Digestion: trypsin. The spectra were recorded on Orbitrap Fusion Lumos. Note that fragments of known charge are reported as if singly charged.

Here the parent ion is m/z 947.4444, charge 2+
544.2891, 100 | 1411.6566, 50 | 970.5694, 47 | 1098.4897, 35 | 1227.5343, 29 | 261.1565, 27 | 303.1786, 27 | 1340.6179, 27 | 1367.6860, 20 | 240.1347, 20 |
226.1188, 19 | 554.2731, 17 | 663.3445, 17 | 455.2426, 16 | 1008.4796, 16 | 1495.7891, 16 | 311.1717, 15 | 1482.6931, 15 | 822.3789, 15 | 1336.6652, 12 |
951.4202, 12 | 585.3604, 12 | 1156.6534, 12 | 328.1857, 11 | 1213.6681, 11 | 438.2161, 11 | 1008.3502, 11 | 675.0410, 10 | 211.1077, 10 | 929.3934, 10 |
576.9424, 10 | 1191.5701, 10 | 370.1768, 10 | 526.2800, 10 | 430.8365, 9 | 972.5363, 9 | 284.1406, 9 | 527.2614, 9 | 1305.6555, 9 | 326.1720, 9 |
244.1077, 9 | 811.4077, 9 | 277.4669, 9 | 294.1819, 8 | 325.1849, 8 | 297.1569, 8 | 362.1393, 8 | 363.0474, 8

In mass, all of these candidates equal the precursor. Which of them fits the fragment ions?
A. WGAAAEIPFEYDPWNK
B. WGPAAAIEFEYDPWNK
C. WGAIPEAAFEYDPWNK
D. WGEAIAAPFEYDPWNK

B, sequence WGPAAAIEFEYDPWNK. Match counts for b and y ions: 6 for A, 11 for B, 6 for C and 6 for D.

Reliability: 0.99
Assigned peaks: [(544.2891, "y4"), (1411.6566, "y11"), (1098.4897, "y8"), (1227.5343, "y9"), (261.1565, "y2"), (1340.6179, "y10"), (240.1347, "internal PAA"), (226.1188, "internal GPA"), (554.2731, "b6"), (311.1717, "internal PAAA"), (1482.6931, "y12"), (822.3789, "y6"), (951.4202, "y7"), (526.2800, "y4-H2O"), (284.1406, "internal PW"), (527.2614, "y4-NH3"), (244.1077, "b2"), (297.1569, "internal GPAA")]